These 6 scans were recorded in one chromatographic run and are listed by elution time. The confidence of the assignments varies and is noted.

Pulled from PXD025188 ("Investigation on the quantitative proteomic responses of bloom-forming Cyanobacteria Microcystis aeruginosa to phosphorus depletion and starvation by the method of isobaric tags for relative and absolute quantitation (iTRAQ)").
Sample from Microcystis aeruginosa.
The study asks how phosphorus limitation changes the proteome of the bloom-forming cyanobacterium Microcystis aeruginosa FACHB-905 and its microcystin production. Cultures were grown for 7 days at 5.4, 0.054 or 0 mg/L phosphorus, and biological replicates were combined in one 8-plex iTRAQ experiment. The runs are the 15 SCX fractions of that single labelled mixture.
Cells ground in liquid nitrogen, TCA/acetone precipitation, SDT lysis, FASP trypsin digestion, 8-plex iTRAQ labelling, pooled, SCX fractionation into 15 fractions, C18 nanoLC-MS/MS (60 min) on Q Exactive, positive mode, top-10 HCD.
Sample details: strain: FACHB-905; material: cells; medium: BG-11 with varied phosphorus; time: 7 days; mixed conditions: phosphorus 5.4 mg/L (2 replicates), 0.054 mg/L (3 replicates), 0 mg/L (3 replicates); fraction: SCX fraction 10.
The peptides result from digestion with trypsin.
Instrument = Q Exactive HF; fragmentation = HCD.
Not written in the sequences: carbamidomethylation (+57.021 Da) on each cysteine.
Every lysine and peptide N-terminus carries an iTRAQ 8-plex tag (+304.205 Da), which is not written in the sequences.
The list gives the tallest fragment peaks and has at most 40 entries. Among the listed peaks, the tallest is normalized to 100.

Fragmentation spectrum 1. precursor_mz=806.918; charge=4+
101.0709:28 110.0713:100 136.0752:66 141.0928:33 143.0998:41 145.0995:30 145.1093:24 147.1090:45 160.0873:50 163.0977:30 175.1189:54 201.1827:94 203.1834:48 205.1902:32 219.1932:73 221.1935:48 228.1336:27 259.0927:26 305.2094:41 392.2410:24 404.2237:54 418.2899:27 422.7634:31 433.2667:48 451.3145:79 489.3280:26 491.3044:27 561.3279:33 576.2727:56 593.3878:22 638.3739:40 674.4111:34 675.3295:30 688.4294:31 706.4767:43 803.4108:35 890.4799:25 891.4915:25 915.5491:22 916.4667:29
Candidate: QQIESYNQEVQVSNVGTVLQVGDGTAR via the M+1 peak
Est. probability: 80%
Next best: another sequence or form, probability 20%
Peak labels:
101.0709 28 immonium Q
110.0713 100 n/a
136.0752 66 immonium Y
141.0928 33 n/a
143.0998 41 n/a
145.0995 30 n/a
145.1093 24 n/a
147.1090 45 n/a
160.0873 50 n/a
163.0977 30 n/a
175.1189 54 y1
201.1827 94 n/a
203.1834 48 n/a
205.1902 32 n/a
219.1932 73 n/a
221.1935 48 n/a
228.1336 27 n/a
259.0927 26 n/a
305.2094 41 intact tag
392.2410 24 n/a
404.2237 54 y4
418.2899 27 n/a
422.7634 31 n/a
433.2667 48 b1
451.3145 79 n/a
489.3280 26 n/a
491.3044 27 n/a
561.3279 33 b2
576.2727 56 y6
593.3878 22 n/a
638.3739 40 n/a
674.4111 34 b3
675.3295 30 y7
688.4294 31 n/a
706.4767 43 n/a
803.4108 35 y8
890.4799 25 b5
891.4915 25 y18-H2O 2+
915.5491 22 n/a
916.4667 29 y9

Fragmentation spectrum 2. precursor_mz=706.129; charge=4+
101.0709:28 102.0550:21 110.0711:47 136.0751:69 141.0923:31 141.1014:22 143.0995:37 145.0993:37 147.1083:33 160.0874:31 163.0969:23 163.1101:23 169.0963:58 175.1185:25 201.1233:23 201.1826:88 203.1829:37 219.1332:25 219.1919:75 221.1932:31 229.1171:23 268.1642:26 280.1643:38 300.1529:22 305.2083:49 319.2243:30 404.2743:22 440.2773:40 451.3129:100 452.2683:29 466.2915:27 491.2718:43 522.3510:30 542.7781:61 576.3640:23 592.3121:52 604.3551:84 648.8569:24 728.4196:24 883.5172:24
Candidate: LGEHN[+0.9840]IDVLEGNEQFINAAK via the M+1 peak
Est. probability: 70%
Next best: another sequence or form, probability 30%
Peak labels:
101.0709 28 immonium Q
102.0550 21 immonium E
110.0711 47 immonium H
136.0751 69 n/a
141.0923 31 n/a
141.1014 22 n/a
143.0995 37 n/a
145.0993 37 n/a
147.1083 33 n/a
160.0874 31 n/a
163.0969 23 n/a
163.1101 23 n/a
169.0963 58 n/a
175.1185 25 n/a
201.1233 23 n/a
201.1826 88 n/a
203.1829 37 n/a
219.1332 25 n/a
219.1919 75 n/a
221.1932 31 n/a
229.1171 23 n/a
268.1642 26 n/a
280.1643 38 n/a
300.1529 22 LEG internal
305.2083 49 intact tag
319.2243 30 n/a
404.2743 22 n/a
440.2773 40 n/a
451.3129 100 y1
452.2683 29 n/a
466.2915 27 n/a
491.2718 43 n/a
522.3510 30 y2
542.7781 61 b7 2+
576.3640 23 a3
592.3121 52 b8 2+
604.3551 84 b3
648.8569 24 b9 2+
728.4196 24 n/a
883.5172 24 n/a

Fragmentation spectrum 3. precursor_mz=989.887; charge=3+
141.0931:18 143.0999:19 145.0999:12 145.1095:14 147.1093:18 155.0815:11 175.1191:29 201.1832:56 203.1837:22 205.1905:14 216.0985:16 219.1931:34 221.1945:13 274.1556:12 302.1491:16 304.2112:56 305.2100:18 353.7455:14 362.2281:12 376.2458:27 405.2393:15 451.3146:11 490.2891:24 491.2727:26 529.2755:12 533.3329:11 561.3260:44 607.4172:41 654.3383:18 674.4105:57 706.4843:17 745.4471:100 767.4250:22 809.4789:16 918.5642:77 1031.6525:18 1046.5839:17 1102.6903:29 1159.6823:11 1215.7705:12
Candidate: ANAIAPGFINTEM[+15.9949]TLAIPDKVR via the M+1 peak
Est. probability: 80%
Next best: ANAIAPGFIN[+0.9840]TEM[+15.9949]TLAIPDKVR, probability 20%
Peak labels, assuming the first:
141.0931 18 n/a
143.0999 19 n/a
145.0999 12 n/a
145.1095 14 n/a
147.1093 18 n/a
155.0815 11 PG internal
175.1191 29 y1
201.1832 56 n/a
203.1837 22 n/a
205.1905 14 n/a
216.0985 16 NT internal
219.1931 34 n/a
221.1945 13 n/a
274.1556 12 n/a
302.1491 16 PGF internal
304.2112 56 n/a
305.2100 18 intact tag
353.7455 14 y3 2+
362.2281 12 n/a
376.2458 27 b1
405.2393 15 n/a
451.3146 11 n/a
490.2891 24 b2
491.2727 26 n/a
529.2755 12 PGFIN internal
533.3329 11 a3
561.3260 44 b3
607.4172 41 n/a
654.3383 18 n/a
674.4105 57 b4
706.4843 17 y3
745.4471 100 b5
767.4250 22 n/a
809.4789 16 n/a
918.5642 77 y5
1031.6525 18 y6
1046.5839 17 b8
1102.6903 29 y7
1159.6823 11 b9
1215.7705 12 y8

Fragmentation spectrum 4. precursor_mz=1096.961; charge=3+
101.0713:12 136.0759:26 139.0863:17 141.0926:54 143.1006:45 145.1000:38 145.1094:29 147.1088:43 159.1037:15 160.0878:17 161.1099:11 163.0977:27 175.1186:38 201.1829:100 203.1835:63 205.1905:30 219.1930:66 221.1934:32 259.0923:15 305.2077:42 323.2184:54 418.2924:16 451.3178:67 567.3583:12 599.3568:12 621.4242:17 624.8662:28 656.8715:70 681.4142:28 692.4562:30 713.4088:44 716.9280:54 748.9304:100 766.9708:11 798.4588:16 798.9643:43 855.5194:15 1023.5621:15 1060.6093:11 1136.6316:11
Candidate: KAM[+15.9949]LEDIAVLTGGQVISEDAGLK via the M+2 peak
Est. probability: 90%
Peak labels:
101.0713 12 immonium Q
136.0759 26 n/a
139.0863 17 n/a
141.0926 54 n/a
143.1006 45 n/a
145.1000 38 n/a
145.1094 29 n/a
147.1088 43 n/a
159.1037 15 n/a
160.0878 17 n/a
161.1099 11 n/a
163.0977 27 n/a
175.1186 38 n/a
201.1829 100 n/a
203.1835 63 n/a
205.1905 30 n/a
219.1930 66 n/a
221.1934 32 n/a
259.0923 15 n/a
305.2077 42 n/a
323.2184 54 n/a
418.2924 16 n/a
451.3178 67 y1
567.3583 12 n/a
599.3568 12 b5 2+
621.4242 17 y3
624.8662 28 n/a
656.8715 70 b6 2+
681.4142 28 n/a
692.4562 30 y4
713.4088 44 b7 2+
716.9280 54 n/a
748.9304 100 b8 2+
766.9708 11 n/a
798.4588 16 b9 2+
798.9643 43 b9 2+ iso1
855.5194 15 n/a
1023.5621 15 y7
1060.6093 11 n/a
1136.6316 11 y8

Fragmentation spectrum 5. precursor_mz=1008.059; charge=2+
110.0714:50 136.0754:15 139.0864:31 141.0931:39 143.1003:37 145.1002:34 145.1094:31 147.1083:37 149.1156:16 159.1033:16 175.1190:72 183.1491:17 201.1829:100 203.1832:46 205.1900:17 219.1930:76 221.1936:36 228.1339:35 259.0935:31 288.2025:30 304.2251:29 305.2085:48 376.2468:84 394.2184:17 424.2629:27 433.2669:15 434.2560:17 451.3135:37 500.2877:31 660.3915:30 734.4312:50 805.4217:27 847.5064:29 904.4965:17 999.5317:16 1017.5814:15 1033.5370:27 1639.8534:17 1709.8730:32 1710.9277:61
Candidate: AGNASLEELVMALHVR via the M+1 peak
Est. probability: 50%
Next best: another sequence or form, probability 50%
Peak labels:
110.0714 50 immonium H
136.0754 15 n/a
139.0864 31 n/a
141.0931 39 n/a
143.1003 37 n/a
145.1002 34 n/a
145.1094 31 n/a
147.1083 37 n/a
149.1156 16 n/a
159.1033 16 n/a
175.1190 72 y1
183.1491 17 n/a
201.1829 100 n/a
203.1832 46 n/a
205.1900 17 n/a
219.1930 76 n/a
221.1936 36 n/a
228.1339 35 n/a
259.0935 31 n/a
288.2025 30 n/a
304.2251 29 n/a
305.2085 48 n/a
376.2468 84 b1
394.2184 17 y3-NH3
424.2629 27 n/a
433.2669 15 b2
434.2560 17 n/a
451.3135 37 n/a
500.2877 31 n/a
660.3915 30 n/a
734.4312 50 n/a
805.4217 27 n/a
847.5064 29 n/a
904.4965 17 n/a
999.5317 16 n/a
1017.5814 15 n/a
1033.5370 27 n/a
1639.8534 17 n/a
1709.8730 32 n/a
1710.9277 61 n/a

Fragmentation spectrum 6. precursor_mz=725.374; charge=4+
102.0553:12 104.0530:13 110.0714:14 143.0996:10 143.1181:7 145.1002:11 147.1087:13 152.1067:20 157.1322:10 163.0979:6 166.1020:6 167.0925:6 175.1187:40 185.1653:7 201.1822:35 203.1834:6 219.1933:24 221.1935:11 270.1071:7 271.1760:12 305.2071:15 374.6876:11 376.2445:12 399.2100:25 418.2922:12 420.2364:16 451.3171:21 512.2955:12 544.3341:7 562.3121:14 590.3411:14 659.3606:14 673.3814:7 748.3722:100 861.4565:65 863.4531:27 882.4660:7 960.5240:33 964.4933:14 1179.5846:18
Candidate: AGEADLVLAGGIESMSQTGFFLSHR via the M+1 peak
Est. probability: 99%
Peak labels:
102.0553 12 immonium E
104.0530 13 immonium M
110.0714 14 immonium H
143.0996 10 n/a
143.1181 7 n/a
145.1002 11 n/a
147.1087 13 n/a
152.1067 20 n/a
157.1322 10 n/a
163.0979 6 n/a
166.1020 6 n/a
167.0925 6 n/a
175.1187 40 y1
185.1653 7 n/a
201.1822 35 n/a
203.1834 6 n/a
219.1933 24 n/a
221.1935 11 n/a
270.1071 7 n/a
271.1760 12 n/a
305.2071 15 n/a
374.6876 11 n/a
376.2445 12 b1
399.2100 25 y3
418.2922 12 n/a
420.2364 16 n/a
451.3171 21 n/a
512.2955 12 y4
544.3341 7 n/a
562.3121 14 b3
590.3411 14 n/a
659.3606 14 y5
673.3814 7 n/a
748.3722 100 b5
861.4565 65 b6
863.4531 27 y7
882.4660 7 n/a
960.5240 33 b7
964.4933 14 y8
1179.5846 18 y10